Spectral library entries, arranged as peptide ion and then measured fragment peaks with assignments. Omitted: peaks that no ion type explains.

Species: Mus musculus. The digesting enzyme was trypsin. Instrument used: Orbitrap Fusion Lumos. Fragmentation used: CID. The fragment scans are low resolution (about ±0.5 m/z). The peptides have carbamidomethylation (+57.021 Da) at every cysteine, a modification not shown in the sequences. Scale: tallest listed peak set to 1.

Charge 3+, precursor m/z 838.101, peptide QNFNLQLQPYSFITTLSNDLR
1169.9|0.099 "b20^2"
1032.6|0.110 "y9"
998.8|0.268 "b17^2"
987.5|0.329 "b8 isotope"
986.5|0.538 "b8"
969.4|0.257 "b8-NH3"
946.2|0.847 "b16-H2O^2"
920.6|0.256 "y8 isotope"
919.5|0.415 "y8"
889.8|0.329 "b15-H2O^2"
859.4|0.078 "b7 isotope"
858.5|0.132 "b7"
818.5|0.293 "y7"
797.3|0.148 "b13^2"
764.1|0.563 "y13^2"
745.4|0.127 "b6"
732.1|0.277 "b12-H2O^2"
718.4|0.136 "y6 isotope"
717.4|0.308 "y6"
617.3|0.077 "b5"
605.3|0.322 "y5 isotope"
604.3|1.000 "y5"
600.3|0.125 "b5-NH3"
518.2|0.104 "y4 isotope"
517.2|0.359 "y4"
288.2|0.130 "y2"
Probability: 99%

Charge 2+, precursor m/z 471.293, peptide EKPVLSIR
462.1|1.000 "parent-H2O^2"
258.1|0.801 "b2"
Probability: 85%